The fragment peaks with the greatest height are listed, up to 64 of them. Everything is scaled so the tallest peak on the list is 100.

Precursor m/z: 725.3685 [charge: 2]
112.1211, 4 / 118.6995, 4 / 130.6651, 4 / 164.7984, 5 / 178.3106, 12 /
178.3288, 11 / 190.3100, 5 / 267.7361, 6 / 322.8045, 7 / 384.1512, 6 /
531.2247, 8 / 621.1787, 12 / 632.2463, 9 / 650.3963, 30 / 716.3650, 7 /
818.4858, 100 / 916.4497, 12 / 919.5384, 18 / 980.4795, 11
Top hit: AGASDETPAPPPAIR (confidence 60%)
Matched peaks: 650.40: y6 | 818.49: y8 | 919.54: y9 | 632.25: b7 | 384.15: b5-H2O | 716.37: prec-H2O^2+

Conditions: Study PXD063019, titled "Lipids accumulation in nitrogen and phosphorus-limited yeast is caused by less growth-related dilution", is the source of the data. Organisms in this study: Yarrowia lipolytica and Rhodotorula toruloides. Experimental condition: strain: IFO0880; material: cells; method: label-free data-dependent acquisition, Orbitrap Fusion Lumos. Proteins were cut into peptides with trypsin. Which fragmentation method? HCD.